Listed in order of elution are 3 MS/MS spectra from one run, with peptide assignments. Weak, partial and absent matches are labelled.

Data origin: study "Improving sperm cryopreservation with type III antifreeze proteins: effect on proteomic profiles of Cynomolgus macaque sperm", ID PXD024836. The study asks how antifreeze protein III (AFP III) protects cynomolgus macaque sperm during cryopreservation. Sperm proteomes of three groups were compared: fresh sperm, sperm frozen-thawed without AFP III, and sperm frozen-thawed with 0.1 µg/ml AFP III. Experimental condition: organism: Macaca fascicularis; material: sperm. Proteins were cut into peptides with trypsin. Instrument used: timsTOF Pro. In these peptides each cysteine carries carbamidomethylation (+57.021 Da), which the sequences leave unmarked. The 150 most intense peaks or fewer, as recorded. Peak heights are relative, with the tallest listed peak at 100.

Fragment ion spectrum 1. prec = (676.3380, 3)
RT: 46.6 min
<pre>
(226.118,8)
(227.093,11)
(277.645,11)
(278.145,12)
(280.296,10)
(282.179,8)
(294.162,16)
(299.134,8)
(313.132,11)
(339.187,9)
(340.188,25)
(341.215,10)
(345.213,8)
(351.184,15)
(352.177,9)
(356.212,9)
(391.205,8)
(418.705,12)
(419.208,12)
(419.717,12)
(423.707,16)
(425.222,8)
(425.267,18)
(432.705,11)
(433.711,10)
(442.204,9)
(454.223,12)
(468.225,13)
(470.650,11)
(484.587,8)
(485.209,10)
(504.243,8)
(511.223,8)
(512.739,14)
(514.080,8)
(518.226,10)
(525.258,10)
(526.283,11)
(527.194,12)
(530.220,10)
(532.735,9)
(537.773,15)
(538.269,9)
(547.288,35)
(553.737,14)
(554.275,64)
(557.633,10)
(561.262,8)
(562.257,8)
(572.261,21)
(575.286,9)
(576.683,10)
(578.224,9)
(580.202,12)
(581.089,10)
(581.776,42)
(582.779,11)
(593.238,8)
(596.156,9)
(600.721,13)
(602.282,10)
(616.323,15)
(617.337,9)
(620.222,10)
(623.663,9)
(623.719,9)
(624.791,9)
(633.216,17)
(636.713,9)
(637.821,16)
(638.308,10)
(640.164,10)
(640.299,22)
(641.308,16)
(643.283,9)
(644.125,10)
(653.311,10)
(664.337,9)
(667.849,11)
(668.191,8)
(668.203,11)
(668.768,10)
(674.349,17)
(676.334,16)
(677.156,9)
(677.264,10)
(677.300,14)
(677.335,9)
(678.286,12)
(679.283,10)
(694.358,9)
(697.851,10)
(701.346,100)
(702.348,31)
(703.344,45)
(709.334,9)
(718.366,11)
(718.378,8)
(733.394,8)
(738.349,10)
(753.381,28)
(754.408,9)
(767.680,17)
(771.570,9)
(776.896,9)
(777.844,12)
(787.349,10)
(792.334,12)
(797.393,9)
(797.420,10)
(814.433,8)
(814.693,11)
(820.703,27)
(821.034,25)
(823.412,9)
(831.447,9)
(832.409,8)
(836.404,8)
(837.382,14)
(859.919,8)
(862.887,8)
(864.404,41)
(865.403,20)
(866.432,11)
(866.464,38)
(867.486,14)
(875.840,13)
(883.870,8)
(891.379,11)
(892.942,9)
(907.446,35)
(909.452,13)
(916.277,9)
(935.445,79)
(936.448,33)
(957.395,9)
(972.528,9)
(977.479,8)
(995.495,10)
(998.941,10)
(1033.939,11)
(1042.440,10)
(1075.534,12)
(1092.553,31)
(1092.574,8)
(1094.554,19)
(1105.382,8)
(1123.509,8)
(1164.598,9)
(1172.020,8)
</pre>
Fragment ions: no ion series assigned
Peptide call: no peptide assigned
Neutral mass: 2025.992 Da

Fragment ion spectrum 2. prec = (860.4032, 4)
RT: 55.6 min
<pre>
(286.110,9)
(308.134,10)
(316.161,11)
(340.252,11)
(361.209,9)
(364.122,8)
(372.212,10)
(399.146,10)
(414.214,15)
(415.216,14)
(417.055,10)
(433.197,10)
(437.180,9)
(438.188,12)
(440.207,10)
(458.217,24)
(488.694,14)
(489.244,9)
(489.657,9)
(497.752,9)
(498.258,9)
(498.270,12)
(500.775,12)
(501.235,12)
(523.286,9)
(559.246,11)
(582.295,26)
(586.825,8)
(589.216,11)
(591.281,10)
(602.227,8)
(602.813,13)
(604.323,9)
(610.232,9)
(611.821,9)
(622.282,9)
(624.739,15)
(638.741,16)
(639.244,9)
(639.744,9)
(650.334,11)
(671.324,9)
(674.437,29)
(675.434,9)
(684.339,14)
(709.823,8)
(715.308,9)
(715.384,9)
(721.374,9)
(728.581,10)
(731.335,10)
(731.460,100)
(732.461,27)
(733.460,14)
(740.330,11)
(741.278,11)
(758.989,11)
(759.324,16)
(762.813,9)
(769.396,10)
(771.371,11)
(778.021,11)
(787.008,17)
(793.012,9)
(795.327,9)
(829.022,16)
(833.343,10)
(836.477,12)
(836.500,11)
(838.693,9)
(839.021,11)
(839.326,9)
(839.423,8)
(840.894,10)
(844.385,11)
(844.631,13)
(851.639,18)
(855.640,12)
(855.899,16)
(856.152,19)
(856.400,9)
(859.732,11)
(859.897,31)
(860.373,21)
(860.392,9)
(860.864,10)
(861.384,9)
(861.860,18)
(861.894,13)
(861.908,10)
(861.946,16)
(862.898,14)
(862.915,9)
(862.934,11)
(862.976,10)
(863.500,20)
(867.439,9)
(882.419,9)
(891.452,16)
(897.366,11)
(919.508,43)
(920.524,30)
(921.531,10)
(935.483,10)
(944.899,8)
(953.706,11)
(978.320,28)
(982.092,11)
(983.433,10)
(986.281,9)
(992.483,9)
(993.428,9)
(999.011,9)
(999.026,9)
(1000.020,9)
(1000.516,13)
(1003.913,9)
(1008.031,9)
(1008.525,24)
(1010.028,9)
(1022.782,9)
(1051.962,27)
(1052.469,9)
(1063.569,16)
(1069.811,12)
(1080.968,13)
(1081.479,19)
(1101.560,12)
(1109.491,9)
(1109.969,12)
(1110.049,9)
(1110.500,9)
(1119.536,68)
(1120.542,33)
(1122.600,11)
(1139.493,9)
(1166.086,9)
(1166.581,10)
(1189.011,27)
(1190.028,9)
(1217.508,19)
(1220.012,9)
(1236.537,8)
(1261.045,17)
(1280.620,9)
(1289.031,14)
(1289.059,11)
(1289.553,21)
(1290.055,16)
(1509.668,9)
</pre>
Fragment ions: no ion series assigned
Peptide call: unassigned
Neutral mass: 3437.584 Da

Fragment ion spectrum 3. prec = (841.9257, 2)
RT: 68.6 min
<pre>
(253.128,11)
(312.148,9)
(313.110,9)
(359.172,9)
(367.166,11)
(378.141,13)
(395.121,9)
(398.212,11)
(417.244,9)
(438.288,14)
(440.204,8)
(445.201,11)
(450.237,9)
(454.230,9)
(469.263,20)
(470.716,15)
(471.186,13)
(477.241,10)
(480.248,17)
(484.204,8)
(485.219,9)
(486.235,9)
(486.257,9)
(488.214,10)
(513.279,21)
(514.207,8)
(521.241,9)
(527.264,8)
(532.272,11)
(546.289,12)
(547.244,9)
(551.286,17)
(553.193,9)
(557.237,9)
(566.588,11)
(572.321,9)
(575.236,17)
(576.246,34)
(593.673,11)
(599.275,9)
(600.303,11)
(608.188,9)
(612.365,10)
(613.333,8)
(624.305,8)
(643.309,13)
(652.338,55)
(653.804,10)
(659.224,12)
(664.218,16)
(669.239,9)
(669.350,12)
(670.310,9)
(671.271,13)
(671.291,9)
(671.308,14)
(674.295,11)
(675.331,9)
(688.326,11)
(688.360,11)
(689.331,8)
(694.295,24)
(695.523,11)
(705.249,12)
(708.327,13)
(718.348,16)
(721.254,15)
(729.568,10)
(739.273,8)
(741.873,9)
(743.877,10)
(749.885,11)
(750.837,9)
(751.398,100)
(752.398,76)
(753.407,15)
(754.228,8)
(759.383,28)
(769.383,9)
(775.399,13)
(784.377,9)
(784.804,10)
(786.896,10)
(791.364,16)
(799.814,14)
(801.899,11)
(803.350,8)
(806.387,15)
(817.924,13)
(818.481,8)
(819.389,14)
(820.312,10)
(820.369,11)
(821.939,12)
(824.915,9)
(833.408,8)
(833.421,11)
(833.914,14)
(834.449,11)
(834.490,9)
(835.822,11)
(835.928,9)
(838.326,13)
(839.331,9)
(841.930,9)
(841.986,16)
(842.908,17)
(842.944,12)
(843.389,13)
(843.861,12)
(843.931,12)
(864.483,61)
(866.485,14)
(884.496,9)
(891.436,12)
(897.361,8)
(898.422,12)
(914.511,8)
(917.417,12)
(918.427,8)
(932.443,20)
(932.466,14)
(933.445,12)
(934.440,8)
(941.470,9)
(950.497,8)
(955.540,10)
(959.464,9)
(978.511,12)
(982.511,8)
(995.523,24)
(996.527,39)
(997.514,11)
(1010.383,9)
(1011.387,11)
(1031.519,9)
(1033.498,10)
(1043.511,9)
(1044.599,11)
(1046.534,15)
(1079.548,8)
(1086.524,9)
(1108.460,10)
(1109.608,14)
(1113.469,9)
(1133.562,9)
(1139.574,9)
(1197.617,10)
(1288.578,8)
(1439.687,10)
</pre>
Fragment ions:
- 253.128: y2 +PH
- 367.166: y3 +N
- 480.248: y4 +L
- 551.286: y5 +A
- 652.338: y6 +T
- 751.398: y7 +V
- 864.483: y8 +L
- 995.523: y9 +M
- 359.172: b3 +LMN
- 488.214: b4 +E
- 575.236: b5 +S
- 688.326: b6 +L
- 932.466: b8 +ML
- 1031.519: b9 +V
- 978.511: y9-NH3
- 546.289: y10-NH3++
- 471.186: b4-NH3
- 557.237: b5-H2O
- 670.310: b6-H2O
- 671.308: b6-NH3
- 833.421: precursor-NH3++
- 841.930: precursor++
- 689.331: b6 iso1
- 752.398: y7 iso1
- 753.407: y7 iso2
Peptide call: LMNESLMLVTALNPH
ID confidence: very strong
PTMs: none; Bonds covered: 11 of 14; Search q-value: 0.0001; Neutral mass: 1681.837 Da; Cleavage: one end was not made by the enzyme